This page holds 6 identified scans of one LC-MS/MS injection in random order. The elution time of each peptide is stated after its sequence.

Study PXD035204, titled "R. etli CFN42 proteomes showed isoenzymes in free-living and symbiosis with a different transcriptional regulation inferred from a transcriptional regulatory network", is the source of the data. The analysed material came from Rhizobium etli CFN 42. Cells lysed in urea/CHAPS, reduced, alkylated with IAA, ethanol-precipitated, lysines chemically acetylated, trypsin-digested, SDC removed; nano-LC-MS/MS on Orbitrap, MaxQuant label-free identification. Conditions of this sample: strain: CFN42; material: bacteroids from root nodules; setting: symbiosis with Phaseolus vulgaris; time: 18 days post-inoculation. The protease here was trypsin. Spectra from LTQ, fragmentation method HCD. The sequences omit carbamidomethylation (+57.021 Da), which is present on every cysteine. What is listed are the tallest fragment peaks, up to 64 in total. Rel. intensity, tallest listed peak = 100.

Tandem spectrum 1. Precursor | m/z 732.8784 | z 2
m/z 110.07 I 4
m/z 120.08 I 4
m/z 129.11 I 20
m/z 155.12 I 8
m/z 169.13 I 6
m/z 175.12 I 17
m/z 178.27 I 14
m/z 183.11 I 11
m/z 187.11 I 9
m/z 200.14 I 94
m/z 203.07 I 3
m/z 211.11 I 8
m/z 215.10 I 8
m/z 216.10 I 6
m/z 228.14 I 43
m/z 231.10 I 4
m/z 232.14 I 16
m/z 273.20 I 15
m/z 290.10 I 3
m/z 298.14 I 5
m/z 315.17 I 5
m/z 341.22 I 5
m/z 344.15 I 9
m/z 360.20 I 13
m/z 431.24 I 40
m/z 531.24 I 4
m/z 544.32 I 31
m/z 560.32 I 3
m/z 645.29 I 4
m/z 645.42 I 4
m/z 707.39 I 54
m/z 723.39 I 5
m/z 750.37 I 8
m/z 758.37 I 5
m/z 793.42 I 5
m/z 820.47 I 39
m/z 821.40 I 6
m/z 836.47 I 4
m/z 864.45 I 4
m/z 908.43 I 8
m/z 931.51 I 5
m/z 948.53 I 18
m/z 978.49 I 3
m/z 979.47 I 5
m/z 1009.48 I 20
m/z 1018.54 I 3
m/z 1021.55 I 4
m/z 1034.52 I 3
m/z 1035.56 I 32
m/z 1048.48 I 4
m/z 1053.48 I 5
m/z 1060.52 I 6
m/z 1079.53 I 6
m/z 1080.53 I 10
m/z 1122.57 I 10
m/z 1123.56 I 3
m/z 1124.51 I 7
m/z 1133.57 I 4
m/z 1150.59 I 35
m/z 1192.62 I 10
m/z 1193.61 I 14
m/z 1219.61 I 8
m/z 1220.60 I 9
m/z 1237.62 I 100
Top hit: NLSDSQLYIAQGR
Match confidence: confident
Matched peaks: y1 (175.12); a2 (200.14); int SD (203.07); b2-NH3 (211.11); int SQ (216.10); b2 (228.14); y2 (232.14); int SDS (290.10); b3-NH3 (298.14); b3 (315.17); y3 (360.20); y4 (431.24); y5 (544.32); b6 (645.29); y6 (707.39); b7 (758.37); y7 (820.47); y8-NH3 (931.51); y8 (948.53); y9-NH3 (1018.54); b9 (1034.52); y9 (1035.56); y10-NH3 (1133.57); y10 (1150.59); y11-H2O (1219.61); y11-NH3 (1220.60); y11 (1237.62)
Recorded at 94.2 min

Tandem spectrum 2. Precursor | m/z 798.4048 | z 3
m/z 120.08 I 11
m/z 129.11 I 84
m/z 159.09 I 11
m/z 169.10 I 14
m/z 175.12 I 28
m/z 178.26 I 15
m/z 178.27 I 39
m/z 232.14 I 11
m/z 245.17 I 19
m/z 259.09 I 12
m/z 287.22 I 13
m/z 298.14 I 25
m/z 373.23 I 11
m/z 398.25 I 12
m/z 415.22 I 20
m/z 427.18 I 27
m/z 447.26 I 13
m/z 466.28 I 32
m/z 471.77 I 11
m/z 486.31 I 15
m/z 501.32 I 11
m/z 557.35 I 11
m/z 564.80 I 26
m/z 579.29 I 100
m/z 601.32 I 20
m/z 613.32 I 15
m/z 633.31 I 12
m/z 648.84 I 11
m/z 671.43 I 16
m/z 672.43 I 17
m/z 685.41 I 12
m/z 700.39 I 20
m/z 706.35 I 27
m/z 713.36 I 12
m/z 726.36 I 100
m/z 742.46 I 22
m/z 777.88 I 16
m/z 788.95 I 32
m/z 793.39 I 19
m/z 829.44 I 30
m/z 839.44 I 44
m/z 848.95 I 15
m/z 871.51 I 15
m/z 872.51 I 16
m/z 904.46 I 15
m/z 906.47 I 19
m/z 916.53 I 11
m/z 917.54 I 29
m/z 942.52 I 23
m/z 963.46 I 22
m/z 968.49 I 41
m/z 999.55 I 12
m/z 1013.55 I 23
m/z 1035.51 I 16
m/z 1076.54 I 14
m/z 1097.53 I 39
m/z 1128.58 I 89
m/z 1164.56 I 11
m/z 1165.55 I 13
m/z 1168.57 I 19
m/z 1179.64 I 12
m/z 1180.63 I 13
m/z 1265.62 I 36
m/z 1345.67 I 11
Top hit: GLHGHVVEIADPAEEIFPYSGR
Match confidence: confident
Matched peaks: imm. F (120.08); int PA (169.10); y1 (175.12); y2 (232.14); int EE (259.09); int PAE (298.14); b8++ (415.22); int PAEE (427.18); b9++ (471.77); b11++ (564.80); y5 (579.29); b6 (601.32); b12++ (613.32); y11++ (633.31); b13++ (648.84); b7 (700.39); b14++ (713.36); y6 (726.36); b15++ (777.88); b8 (829.44); y7 (839.44); b9 (942.52); y8 (968.49); b10 (1013.55); y9 (1097.53); b11 (1128.58); y10 (1168.57); y11 (1265.62)
Recorded at 129.2 min

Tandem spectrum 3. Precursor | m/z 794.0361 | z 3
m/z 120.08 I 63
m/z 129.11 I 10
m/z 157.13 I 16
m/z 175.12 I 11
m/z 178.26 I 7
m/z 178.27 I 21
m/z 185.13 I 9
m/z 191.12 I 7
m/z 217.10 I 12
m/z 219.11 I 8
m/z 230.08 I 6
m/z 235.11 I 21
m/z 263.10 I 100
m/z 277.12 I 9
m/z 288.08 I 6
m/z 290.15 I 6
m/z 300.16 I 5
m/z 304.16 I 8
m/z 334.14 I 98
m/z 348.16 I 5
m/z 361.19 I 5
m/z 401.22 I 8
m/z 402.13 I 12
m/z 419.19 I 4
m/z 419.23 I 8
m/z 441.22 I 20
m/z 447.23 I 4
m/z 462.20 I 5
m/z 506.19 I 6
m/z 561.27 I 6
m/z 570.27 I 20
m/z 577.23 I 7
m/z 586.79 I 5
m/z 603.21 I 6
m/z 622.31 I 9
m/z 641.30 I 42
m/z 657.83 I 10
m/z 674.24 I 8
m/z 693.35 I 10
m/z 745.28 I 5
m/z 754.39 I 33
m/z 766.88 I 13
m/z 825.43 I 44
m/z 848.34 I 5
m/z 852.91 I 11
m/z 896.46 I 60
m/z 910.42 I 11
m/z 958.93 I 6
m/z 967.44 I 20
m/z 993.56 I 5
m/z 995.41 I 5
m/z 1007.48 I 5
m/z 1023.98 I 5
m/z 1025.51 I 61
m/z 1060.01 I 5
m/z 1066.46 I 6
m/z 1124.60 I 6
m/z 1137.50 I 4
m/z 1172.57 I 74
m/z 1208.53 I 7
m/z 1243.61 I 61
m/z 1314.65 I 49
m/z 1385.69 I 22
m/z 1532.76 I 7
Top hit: FDALNDGDFAAAFEAALAEHER
Match confidence: confident
Matched peaks: imm. F (120.08); int AL-CO (157.13); y1 (175.12); int AL (185.13); int FA-CO (191.12); int FA (219.11); int ND (230.08); a2 (235.11); b2 (263.10); y4-NH3++ (277.12); int DGD (288.08); int FAA (290.15); int DAL (300.16); y2 (304.16); b3 (334.14); int AFE (348.16); int FAAA (361.19); int NDGD (402.13); int AAFE (419.19); a4 (419.23); y3 (441.22); b4 (447.23); b5 (561.27); y4 (570.27); y10++ (586.79); y11++ (622.31); y5 (641.30); y12++ (657.83); y13++ (693.35); y6 (754.39); y14++ (766.88); y7 (825.43); b8 (848.34); y16++ (852.91); y8 (896.46); y17++ (910.42); y18-NH3++ (958.93); y18++ (967.44); b9 (995.41); y19++ (1023.98); y9 (1025.51); b10 (1066.46); b11 (1137.50); y10 (1172.57); b12 (1208.53); y11 (1243.61); y12 (1314.65); y13 (1385.69); y14 (1532.76)
Recorded at 173.9 min

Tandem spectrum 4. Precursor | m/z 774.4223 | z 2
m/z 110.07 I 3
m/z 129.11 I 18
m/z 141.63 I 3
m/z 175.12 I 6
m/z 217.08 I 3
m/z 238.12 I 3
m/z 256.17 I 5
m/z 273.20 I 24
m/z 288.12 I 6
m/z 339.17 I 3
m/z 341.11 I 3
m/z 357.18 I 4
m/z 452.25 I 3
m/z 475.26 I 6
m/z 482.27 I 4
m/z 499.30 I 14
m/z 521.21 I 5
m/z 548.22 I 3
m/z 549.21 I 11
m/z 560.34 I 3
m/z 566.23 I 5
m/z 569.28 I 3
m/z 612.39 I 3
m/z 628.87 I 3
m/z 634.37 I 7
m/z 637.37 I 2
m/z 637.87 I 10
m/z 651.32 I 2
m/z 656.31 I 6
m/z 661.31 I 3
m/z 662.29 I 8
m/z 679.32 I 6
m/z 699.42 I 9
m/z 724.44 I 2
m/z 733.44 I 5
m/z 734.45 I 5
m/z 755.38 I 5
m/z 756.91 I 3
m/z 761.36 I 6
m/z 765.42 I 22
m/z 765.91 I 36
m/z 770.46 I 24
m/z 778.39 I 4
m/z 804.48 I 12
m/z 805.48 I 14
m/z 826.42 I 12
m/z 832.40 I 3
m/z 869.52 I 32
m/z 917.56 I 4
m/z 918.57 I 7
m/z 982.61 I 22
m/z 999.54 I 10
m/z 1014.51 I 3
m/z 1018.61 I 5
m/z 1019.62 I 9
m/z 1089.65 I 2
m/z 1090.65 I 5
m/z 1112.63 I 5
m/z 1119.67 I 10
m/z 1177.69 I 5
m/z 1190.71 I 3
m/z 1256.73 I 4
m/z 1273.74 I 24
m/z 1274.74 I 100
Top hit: QNDAHLVASIPQVR
Match confidence: confident
Matched peaks: imm. H (110.07); y1 (175.12); b3-NH3 (341.11); y4-NH3 (482.27); y4 (499.30); b5-H2O (548.22); b5-NH3 (549.21); y10++ (560.34); b5 (566.23); y5 (612.39); a6 (651.32); b6-H2O (661.31); b6-NH3 (662.29); b6 (679.32); y6 (699.42); b7-NH3 (761.36); precursor-H2O++ (765.42); precursor-NH3++ (765.91); y7 (770.46); b7 (778.39); b8-NH3 (832.40); y8 (869.52); y9 (982.61); y10 (1119.67); y11 (1190.71)
Recorded at 86.1 min

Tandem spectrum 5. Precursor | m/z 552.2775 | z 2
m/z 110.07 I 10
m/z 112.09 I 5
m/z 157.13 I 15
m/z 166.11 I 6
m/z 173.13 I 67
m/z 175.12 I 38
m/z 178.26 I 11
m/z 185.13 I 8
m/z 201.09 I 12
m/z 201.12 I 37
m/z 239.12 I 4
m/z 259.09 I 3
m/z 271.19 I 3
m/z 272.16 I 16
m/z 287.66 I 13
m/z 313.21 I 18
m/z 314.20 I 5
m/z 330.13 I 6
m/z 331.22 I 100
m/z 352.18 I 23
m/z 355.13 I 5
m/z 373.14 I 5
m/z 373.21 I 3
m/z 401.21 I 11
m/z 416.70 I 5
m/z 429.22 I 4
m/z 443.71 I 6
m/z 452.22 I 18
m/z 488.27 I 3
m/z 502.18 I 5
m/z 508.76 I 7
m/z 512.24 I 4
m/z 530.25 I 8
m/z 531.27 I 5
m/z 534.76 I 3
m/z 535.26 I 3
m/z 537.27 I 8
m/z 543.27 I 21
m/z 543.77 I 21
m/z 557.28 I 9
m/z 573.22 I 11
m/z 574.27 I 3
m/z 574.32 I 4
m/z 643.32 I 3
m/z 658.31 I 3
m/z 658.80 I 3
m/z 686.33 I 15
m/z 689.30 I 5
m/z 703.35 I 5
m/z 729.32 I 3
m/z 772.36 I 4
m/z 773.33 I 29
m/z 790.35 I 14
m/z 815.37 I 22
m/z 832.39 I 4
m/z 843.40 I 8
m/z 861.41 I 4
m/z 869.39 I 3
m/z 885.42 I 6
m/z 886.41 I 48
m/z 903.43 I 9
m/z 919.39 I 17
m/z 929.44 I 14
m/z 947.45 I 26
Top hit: SLAEEQDRR
Match confidence: confident
Matched peaks: imm. R-NH3 (112.09); int LA-CO (157.13); a2 (173.13); y1 (175.12); int LA (185.13); int AE (201.09); b2 (201.12); int EE (259.09); b3 (272.16); y4++ (287.66); y2-H2O (313.21); y2-NH3 (314.20); int AEE (330.13); y2 (331.22); y5++ (352.18); int EQD-H2O (355.13); int EQD (373.14); a4 (373.21); b4 (401.21); y6++ (416.70); y3-NH3 (429.22); y7-NH3++ (443.71); y7++ (452.22); int EEQD (502.18); y8++ (508.76); b5-H2O (512.24); b5 (530.25); precursor-H2O++ (543.27); precursor-NH3++ (543.77); y4-NH3 (557.28); b6 (658.31); y5-NH3 (686.33); y5 (703.35); b7 (773.33); y6-NH3 (815.37); y6 (832.39); y7-H2O (885.42); y7-NH3 (886.41); y7 (903.43); b8 (929.44)
Recorded at 27.6 min

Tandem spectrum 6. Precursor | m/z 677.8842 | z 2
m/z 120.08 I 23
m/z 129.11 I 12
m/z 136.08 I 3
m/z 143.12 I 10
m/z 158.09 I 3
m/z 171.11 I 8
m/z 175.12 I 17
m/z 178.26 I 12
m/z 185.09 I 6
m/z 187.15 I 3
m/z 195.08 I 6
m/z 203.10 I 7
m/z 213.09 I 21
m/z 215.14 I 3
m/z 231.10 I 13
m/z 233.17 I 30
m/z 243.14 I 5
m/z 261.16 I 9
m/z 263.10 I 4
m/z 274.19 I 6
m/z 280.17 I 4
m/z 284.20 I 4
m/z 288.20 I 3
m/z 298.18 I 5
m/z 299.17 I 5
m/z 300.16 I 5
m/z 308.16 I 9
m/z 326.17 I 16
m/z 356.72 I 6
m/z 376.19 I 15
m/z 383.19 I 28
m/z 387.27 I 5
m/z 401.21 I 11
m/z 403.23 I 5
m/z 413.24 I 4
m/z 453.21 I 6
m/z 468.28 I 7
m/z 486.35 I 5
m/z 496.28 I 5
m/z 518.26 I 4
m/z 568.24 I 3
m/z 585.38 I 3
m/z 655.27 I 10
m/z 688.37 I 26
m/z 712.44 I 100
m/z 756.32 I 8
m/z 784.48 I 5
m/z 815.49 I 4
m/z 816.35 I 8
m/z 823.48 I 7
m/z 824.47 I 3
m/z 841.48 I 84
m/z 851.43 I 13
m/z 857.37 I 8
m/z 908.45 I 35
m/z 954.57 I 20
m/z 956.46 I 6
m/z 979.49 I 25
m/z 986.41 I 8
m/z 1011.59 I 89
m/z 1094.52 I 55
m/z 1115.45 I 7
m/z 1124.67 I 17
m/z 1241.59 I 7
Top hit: ETIGIEPEVVIR
Match confidence: confident
Matched peaks: int IG-CO (143.12); y1-NH3 (158.09); int IG (171.11); y1 (175.12); int TI-CO (187.15); a2 (203.10); b2-H2O (213.09); int TI (215.14); b2 (231.10); int IE (243.14); int IGI (284.20); y2 (288.20); int GIE (300.16); b3-H2O (326.17); y6++ (356.72); b4-H2O (383.19); y3 (387.27); b4 (401.21); int IGIE (413.24); y4 (486.35); b5-H2O (496.28); y6 (712.44); y7-H2O (823.48); y7 (841.48); y8 (954.57); y9 (1011.59); y10 (1124.67)
Probable co-eluting peptide: LFDAGYGLDEVR, charge 2, m/z 677.84; its peaks: b2 (261.16); y2 (274.19); b3 (376.19); y3 (403.23); y4 (518.26); y6 (688.37); y7 (851.43); y8 (908.45); y9 (979.49); y10 (1094.52); y11 (1241.59)
Recorded at 128.2 min